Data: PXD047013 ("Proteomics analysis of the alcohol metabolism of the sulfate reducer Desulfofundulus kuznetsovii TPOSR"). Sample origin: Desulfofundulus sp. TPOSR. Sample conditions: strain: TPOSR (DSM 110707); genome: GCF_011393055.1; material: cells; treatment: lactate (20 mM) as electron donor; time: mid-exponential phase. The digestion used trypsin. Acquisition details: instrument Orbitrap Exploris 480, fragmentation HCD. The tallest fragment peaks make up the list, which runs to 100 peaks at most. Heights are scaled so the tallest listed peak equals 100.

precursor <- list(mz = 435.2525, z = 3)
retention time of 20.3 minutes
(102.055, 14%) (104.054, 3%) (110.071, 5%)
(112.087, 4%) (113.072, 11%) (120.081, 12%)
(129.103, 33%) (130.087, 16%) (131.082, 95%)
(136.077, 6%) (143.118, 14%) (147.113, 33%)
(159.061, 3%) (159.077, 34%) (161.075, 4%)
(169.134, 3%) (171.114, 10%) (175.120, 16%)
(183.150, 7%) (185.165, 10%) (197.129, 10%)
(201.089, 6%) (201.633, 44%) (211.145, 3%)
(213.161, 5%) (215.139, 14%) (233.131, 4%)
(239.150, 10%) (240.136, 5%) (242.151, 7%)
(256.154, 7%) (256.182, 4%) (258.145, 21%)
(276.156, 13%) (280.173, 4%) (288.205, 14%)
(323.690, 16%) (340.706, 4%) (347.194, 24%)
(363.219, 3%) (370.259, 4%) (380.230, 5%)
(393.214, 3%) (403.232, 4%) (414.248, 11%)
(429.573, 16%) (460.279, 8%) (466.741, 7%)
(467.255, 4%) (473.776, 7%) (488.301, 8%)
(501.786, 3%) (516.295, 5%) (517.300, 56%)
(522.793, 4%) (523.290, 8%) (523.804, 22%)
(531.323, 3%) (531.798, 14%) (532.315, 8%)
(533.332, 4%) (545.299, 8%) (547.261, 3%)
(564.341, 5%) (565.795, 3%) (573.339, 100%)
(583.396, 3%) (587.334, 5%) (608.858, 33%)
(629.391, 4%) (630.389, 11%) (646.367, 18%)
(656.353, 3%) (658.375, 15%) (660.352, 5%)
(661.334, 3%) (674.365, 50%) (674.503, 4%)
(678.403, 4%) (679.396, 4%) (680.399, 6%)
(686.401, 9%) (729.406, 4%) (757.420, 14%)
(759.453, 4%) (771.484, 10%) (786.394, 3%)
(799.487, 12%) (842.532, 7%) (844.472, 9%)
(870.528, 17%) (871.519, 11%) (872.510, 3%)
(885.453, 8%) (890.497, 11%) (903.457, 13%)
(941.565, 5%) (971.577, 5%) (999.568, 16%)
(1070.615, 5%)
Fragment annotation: 147.113: y1; 276.156: y2; 347.194: y3; 460.279: y4; 517.300: y5; 630.389: y6; 890.497: y8; 523.804: y9^2; 573.339: y10^2; 608.858: y11^2; 159.077: b2; 258.145: b3; 414.248: b4; 256.154: b5^2; 674.365: b6; 844.472: b8; 129.103: y1-H2O; 130.087: y1-NH3; 240.136: b3-H2O; 656.353: b6-H2O; 131.082: a2; 646.367: a6; 429.573: precursor-NH3^3; 143.118: internal-AV-CO; 171.114: internal-AV; 201.089: internal-AE; 242.151: internal-GLA; 516.295: internal-VRPY; 102.055: immonium E; 112.087: immonium R-NH3; 136.077: immonium Y
Proposed peptide: SAVRPYLGLAEK (confidence 99%)
PTMs: none
Elemental formula: C59H98N16O17
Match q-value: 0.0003
Observed mass: 1302.736 Da
Termini: one end was not made by the enzyme